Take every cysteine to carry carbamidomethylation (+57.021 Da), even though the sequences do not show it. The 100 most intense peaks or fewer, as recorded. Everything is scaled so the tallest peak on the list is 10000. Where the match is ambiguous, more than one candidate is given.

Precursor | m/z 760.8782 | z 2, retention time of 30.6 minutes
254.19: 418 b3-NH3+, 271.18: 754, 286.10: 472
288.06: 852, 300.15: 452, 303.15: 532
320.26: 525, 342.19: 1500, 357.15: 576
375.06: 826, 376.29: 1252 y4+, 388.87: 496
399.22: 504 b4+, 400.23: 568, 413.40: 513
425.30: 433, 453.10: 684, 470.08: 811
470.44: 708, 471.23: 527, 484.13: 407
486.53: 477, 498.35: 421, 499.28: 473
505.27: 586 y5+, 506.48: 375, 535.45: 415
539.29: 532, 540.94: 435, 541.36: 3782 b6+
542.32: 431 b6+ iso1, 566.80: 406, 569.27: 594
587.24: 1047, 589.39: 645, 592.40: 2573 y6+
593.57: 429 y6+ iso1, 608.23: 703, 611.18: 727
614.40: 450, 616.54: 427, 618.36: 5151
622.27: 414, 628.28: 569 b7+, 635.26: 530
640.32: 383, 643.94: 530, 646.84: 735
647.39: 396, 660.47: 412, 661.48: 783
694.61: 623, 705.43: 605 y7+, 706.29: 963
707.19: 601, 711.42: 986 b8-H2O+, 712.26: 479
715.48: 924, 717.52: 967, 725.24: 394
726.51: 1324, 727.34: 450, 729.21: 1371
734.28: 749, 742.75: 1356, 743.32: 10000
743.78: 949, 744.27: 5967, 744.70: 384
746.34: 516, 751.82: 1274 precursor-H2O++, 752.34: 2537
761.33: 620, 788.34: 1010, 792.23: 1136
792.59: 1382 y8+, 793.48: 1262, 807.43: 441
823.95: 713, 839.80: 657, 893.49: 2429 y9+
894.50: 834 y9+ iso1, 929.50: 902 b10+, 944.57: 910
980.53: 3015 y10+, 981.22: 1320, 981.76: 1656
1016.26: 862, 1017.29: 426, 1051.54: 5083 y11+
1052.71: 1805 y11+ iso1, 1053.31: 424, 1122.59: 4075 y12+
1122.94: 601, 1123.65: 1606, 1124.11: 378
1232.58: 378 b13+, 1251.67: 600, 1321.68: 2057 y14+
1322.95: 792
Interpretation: AQAQAASTSLSESAAK
P(correct): 0.99
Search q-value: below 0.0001
Observed mass: 1519.742 Da
Order not fixed by the main ion series: A1-Q2, A3-Q4, A14-K16

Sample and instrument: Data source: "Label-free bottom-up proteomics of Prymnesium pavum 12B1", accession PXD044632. Taxonomy: Prymnesium parvum. Experimental condition: strain: 12B1; material: lyophilized cell pellet; extract: tryptic peptides (urea/SDS lysate). The peptides come from proteins digested with trypsin. The spectra come from Orbitrap Fusion, and fragmentation was by CID. Fragment m/z values are accurate only to about 0.5.